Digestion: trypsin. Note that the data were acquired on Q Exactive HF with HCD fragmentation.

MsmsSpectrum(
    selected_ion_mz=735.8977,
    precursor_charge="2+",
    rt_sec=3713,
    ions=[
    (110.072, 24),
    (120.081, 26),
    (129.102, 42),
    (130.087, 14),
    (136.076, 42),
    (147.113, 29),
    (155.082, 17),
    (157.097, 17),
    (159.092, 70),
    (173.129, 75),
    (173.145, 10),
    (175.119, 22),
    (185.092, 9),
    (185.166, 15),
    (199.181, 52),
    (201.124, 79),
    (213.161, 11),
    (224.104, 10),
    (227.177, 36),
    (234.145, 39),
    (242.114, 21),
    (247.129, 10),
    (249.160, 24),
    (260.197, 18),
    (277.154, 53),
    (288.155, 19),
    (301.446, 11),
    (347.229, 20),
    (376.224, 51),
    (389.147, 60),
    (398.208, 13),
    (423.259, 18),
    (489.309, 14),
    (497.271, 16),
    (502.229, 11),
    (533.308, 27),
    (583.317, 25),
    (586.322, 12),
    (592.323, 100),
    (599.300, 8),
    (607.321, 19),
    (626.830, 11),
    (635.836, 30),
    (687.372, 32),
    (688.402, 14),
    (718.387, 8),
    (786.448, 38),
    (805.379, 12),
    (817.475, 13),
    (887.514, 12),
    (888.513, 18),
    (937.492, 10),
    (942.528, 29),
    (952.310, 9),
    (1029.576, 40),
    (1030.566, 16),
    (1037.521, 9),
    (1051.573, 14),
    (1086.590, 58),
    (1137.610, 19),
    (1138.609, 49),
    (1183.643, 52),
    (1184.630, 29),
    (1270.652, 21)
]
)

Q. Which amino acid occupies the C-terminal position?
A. Lysine, written K.

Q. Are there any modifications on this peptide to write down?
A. No, nothing to report.

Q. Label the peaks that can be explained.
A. [(147.113, "y1"), (260.197, "y2"), (423.259, "y3"), (586.322, "y4"), (687.372, "y5"), (786.448, "y6"), (942.528, "y8"), (1029.576, "y9"), (1086.590, "y10"), (1183.643, "y11"), (592.323, "y11^2"), (1270.652, "y12"), (635.836, "y12^2"), (201.124, "b2"), (288.155, "b3"), (129.102, "y1-18"), (130.087, "y1-17"), (583.317, "y11-18^2"), (626.830, "y12-18^2"), (173.129, "a2"), (155.082, "internal PG"), (157.097, "internal GV"), (185.092, "internal SP"), (224.104, "internal SPG-18"), (242.114, "internal SPG"), (249.160, "internal YL-28"), (277.154, "internal YL"), (497.271, "internal PGSGVV"), (136.076, "immonium Y")]

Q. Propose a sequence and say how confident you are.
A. SLSPGSGVVTYYLK
Confidence in the match: 99%

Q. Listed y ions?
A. y1, y2, y3, y4, y5, y6, y8, y9, y10, y11 and y12.

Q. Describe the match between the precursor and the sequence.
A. Theoretical m/z = 735.8956, thus error = +2.9 ppm.

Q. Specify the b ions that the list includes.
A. b2 and b3.